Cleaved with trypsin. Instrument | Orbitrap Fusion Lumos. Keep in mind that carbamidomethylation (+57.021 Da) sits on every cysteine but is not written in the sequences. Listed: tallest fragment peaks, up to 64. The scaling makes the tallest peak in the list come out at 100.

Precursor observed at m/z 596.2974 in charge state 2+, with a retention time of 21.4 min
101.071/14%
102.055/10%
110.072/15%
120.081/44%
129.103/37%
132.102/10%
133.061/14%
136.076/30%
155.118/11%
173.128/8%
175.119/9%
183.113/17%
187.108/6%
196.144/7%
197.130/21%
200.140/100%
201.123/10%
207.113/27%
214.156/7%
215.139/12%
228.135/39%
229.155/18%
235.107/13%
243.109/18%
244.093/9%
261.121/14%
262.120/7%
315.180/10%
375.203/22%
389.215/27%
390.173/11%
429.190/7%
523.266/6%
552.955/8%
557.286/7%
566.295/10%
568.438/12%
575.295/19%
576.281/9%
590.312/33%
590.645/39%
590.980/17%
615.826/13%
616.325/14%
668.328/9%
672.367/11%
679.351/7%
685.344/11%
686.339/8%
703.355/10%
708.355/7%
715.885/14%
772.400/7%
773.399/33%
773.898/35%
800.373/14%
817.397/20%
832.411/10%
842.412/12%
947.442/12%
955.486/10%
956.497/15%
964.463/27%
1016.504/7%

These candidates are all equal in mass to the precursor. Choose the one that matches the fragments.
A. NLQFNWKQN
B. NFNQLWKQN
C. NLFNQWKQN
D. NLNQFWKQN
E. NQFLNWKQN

C = NLFNQWKQN. b and y ions matched to peaks: 6 for A, 5 for B, 9 for C, 6 for D and 6 for E.

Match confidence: very strong
Peaks accounted for:
101.071: immonium Q
120.081: immonium F
133.061: y(1)
200.140: a(2)
228.135: b(2)
243.109: y(2)-18
244.093: y(2)-17
261.121: y(2)
375.203: b(3)
389.215: y(3)
429.190: int. NQW
557.286: y(4)-18
575.295: y(4)
703.355: y(5)
800.373: y(6)-17
817.397: y(6)
947.442: y(7)-17
964.463: y(7)